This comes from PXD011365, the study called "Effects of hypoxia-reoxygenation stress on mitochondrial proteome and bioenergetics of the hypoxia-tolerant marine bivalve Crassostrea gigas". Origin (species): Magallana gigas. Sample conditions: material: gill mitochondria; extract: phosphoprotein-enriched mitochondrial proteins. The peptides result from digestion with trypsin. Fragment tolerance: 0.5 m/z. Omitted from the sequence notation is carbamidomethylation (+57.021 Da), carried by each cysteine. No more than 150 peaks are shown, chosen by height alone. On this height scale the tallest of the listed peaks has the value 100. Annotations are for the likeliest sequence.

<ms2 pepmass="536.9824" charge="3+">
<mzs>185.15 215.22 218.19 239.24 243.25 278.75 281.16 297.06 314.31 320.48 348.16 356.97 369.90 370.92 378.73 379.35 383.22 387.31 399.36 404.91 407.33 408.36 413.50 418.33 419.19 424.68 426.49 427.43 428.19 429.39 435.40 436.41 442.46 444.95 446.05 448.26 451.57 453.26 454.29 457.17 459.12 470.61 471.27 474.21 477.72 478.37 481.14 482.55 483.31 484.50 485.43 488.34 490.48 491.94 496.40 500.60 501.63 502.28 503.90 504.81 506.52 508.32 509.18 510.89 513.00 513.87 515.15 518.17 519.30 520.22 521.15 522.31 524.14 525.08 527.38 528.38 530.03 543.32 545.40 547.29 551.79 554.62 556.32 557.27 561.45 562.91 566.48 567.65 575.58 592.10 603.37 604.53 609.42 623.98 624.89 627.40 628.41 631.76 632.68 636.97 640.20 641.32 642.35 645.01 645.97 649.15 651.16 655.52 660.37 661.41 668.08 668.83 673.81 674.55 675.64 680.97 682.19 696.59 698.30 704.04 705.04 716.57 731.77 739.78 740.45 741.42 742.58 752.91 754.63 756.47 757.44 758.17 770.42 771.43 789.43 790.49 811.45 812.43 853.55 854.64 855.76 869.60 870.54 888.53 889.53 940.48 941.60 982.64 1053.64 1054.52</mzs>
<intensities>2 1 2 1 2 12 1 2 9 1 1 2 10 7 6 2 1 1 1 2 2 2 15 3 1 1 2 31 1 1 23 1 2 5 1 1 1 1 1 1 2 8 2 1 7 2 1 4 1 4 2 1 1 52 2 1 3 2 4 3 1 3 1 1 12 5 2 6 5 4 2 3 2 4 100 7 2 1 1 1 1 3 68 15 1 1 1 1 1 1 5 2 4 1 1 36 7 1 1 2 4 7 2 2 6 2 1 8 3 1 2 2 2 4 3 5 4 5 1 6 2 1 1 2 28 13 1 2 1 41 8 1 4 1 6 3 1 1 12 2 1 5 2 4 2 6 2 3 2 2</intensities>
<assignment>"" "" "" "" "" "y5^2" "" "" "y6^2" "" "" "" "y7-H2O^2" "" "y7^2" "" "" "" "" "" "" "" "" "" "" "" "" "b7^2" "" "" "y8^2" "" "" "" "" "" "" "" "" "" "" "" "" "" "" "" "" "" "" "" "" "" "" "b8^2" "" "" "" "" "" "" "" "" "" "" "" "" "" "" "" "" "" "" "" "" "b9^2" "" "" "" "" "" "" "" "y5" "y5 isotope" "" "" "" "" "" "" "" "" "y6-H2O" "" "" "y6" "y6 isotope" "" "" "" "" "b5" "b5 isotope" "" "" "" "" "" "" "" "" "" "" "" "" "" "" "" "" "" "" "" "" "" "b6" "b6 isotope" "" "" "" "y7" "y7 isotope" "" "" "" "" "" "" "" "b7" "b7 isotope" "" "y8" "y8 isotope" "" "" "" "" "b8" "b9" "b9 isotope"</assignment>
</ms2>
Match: LREIEVIEAPIQAK
ID confidence: 99%
Mods: none | Theoretical neutral mass: 1607.9247 Da | Precursor error: +0.4 ppm | Share of listed intensity explained: 61% | Cleavages seen: 5 of 13 | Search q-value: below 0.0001 | Precursor neutral mass: 1607.925 Da